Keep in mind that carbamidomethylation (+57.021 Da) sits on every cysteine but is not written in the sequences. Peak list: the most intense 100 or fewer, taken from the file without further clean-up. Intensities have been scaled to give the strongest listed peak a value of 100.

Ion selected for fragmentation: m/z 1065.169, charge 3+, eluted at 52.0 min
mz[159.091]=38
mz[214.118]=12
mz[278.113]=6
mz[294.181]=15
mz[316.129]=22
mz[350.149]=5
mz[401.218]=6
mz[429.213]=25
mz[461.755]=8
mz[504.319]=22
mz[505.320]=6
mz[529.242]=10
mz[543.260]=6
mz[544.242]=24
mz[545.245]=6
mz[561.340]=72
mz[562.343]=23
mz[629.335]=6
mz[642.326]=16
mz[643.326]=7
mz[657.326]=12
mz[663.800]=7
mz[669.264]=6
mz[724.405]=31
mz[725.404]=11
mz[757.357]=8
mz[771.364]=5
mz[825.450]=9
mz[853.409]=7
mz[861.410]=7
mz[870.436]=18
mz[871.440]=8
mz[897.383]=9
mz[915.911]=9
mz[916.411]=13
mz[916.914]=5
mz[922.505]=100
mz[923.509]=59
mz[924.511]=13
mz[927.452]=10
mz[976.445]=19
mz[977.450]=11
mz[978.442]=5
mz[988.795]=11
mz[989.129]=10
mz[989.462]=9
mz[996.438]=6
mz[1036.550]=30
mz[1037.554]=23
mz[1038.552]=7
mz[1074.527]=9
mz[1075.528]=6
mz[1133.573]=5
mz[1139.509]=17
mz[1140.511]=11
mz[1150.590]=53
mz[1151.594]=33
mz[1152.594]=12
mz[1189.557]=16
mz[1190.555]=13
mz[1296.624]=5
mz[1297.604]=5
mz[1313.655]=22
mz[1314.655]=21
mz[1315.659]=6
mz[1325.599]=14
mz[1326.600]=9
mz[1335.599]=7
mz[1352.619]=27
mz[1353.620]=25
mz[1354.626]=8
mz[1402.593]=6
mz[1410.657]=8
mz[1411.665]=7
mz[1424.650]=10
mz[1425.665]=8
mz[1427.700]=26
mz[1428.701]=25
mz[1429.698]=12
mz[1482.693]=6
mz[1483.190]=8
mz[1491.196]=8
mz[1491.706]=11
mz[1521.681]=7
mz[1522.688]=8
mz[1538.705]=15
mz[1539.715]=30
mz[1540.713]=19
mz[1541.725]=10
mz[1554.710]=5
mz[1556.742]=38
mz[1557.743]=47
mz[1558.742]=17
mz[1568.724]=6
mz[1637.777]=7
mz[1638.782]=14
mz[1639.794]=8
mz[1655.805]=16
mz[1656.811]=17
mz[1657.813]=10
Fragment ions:
- y2 +FK, 294.181
- y4 +PL, 504.319
- y5 +G, 561.340
- y6 +Y, 724.405
- y7 +T, 825.450
- y8 +P, 922.505
- y8²⁺, 461.755
- y9 +N, 1036.550
- y10 +N, 1150.590
- y11 +Y, 1313.655
- y11²⁺, 657.326
- y12 +N, 1427.700
- y13 +E, 1556.742
- y14 +V, 1655.805
- b2 +VN, 214.118
- b4 +PW[+31.9898], 529.242
- b5 +I, 642.326
- b6 +D, 757.357
- b7 +L, 870.436
- b8 +G, 927.452
- b9 +F, 1074.527
- b10 +D, 1189.557
- b11 +Y, 1352.619
- b12 +W, 1538.705
- b13 +V, 1637.777
- y10-NH3, 1133.573
- y11-NH3, 1296.624
- y12-NH3, 1410.657
- y13-NH3, 1539.715
- y14-NH3, 1638.782
- b7-NH3, 853.409
- b11-NH3, 1335.599
- b12-NH3, 1521.681
- int(NY), 278.113
- int(PW[+31.9898]), 316.129
- int(YW), 350.149
- int(PW[+31.9898]I), 429.213
- int(NPW[+31.9898]I), 543.260
- int(PW[+31.9898]ID), 544.242
- int(PTYGPL), 629.335
- W immonium, 159.091
- y4 isotope, 505.320
- int(PW[+31.9898]ID) isotope, 545.245
- y5 isotope, 562.343
- b5 isotope, 643.326
- y6 isotope, 725.404
- b7 isotope, 871.440
- y8 isotope, 923.509
- y8 2nd isotope, 924.511
- y9 isotope, 1037.554
- y9 2nd isotope, 1038.552
- b9 isotope, 1075.528
- y10 isotope, 1151.594
- y10 2nd isotope, 1152.594
- b10 isotope, 1190.555
- y11 isotope, 1314.655
- y11 2nd isotope, 1315.659
- b11 isotope, 1353.620
- b11 2nd isotope, 1354.626
- y12-NH3 isotope, 1411.665
- y12 isotope, 1428.701
- y12 2nd isotope, 1429.698
- b12-NH3 isotope, 1522.688
- y13-NH3 isotope, 1540.713
- y13-NH3 2nd isotope, 1541.725
- y13 isotope, 1557.743
- y13 2nd isotope, 1558.742
- y14-NH3 isotope, 1639.794
- y14 isotope, 1656.811
- y14 2nd isotope, 1657.813
Assignment: VNPW[+31.9898]IDLGFDYWVENYNNPTYGPLFK (0.80); something else (0.20)

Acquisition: The sample derives from Ferrimicrobium acidiphilum DSM 19497. Experimental condition: strain: DSM 19497; material: cells. Proteins were subjected to digestion with trypsin. The instrument in this experiment was Orbitrap Fusion; ions were fragmented by HCD.